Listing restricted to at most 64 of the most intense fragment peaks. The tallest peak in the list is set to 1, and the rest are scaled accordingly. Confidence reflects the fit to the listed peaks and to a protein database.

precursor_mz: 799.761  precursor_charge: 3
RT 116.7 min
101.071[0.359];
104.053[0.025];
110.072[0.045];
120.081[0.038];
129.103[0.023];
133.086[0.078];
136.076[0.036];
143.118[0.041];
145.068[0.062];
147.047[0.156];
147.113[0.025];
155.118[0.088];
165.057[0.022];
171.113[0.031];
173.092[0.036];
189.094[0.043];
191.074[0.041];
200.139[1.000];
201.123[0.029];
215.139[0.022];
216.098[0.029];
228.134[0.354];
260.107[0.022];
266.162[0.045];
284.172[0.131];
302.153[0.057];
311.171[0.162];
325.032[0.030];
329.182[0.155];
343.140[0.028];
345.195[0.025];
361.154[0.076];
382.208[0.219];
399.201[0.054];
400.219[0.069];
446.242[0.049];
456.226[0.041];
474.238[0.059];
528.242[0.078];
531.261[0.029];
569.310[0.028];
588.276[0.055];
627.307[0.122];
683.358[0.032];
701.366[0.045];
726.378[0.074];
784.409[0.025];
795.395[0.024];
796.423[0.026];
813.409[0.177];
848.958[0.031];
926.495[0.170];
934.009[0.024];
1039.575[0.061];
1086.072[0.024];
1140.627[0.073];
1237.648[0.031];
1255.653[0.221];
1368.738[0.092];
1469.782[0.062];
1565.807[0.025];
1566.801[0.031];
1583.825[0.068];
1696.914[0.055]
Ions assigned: 147.113 -> y1, 284.172 -> y2, 399.201 -> y3, 528.242 -> y4, 627.307 -> y5, 726.378 -> y6, 813.409 -> y7, 926.495 -> y8, 1039.575 -> y9, 1140.627 -> y10, 1255.653 -> y11, 1368.738 -> y12, 1469.782 -> y13, 1583.825 -> y14, 1696.914 -> y15, 848.958 -> y15²⁺, 934.009 -> y17²⁺, 228.134 -> b2, 329.182 -> b3, 400.219 -> b4, 531.261 -> b5, 588.276 -> b6, 701.366 -> b7, 129.103 -> y1-H2O, 266.162 -> y2-H2O, 795.395 -> y7-H2O, 1237.648 -> y11-H2O, 1565.807 -> y14-H2O, 1566.801 -> y14-NH3, 311.171 -> b3-H2O, 382.208 -> b4-H2O, 683.358 -> b7-H2O, 101.071 -> a1, 200.139 -> a2, 143.118 -> internal GI-CO, 171.113 -> internal GI, 173.092 -> internal TA, 201.123 -> internal VT, 215.139 -> internal TI, 216.098 -> internal NT, 260.107 -> internal AMG, 302.153 -> internal MGI, 361.154 -> internal TAMG, 104.053 -> immonium M, 110.072 -> immonium H
Ranked matches:
* [+57.0215]-AVTAMGILNTIDTLLSVVEDHK	75%

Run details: The study's record names Homo sapiens and Mus musculus. Exosomes from conditioned media were isolated by sequential centrifugation and 100,000 xg ultracentrifugation; proteins were reduced, alkylated, and digested with LysC/trypsin, desalted on C18, and analysed by nano-LC-MS/MS on Q Exactive instruments. Recorded for this sample: strain: 4T1 (breast cancer cell line); material: exosomes from cell culture supernatant; extract: sequential ultracentrifugation, tryptic digest. Digestion: trypsin. Fragment ions were generated by HCD.